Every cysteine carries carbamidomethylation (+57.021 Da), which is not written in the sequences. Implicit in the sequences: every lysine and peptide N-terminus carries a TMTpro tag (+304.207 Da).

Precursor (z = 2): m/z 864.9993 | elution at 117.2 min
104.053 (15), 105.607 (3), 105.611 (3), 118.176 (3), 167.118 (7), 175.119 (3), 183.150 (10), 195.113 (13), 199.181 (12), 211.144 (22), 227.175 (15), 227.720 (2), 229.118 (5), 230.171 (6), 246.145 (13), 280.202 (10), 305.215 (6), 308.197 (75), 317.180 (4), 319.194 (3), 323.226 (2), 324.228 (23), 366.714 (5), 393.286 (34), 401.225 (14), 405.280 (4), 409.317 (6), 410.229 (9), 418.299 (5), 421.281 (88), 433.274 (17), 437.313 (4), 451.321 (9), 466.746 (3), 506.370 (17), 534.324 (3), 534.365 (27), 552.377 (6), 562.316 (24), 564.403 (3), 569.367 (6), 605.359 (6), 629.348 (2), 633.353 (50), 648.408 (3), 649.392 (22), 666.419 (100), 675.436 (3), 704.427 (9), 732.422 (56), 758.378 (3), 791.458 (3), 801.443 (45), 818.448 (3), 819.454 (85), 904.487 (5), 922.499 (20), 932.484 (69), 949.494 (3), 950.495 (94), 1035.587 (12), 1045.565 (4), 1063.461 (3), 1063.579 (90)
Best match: QEAVSMIPPLLLN
Posterior probability: 99%
PTMs: only the fixed ones; Theoretical neutral mass: 1727.9816 Da; Intensity explained: 86%; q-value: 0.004; Protein's organism: Homo sapiens; Specificity: one end was not made by the enzyme
Matched peaks:
- 246.145: y2
- 569.367: y5
- 666.419: y6
- 433.274: b1
- 562.316: b2
- 633.353: b3
- 732.422: b4
- 819.454: b5
- 950.495: b6
- 1063.579: b7
- 229.118: y2-17
- 649.392: y6-17
- 801.443: b5-18
- 932.484: b6-18
- 1045.565: b7-18
- 405.280: a1
- 534.324: a2
- 605.359: a3
- 704.427: a4
- 791.458: a5
- 922.499: a6
- 1035.587: a7
- 167.118: internal PP-28
- 183.150: internal IP-28
- 195.113: internal PP
- 199.181: internal LL-28
- 211.144: internal IP
- 227.175: internal LL
- 308.197: internal IPP
- 324.228: internal PLL
- 421.281: internal IPPL
- 437.313: internal PLLL
- 534.365: internal PPLLL
- 104.053: imm. M
- 305.215: tag ion

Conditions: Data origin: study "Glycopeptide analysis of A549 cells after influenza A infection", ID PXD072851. Conditions of this sample: organism: Homo sapiens; influenza A virus; strain: A549; material: cells; fraction: F13. The digestion used trypsin. Fragmentation | HCD.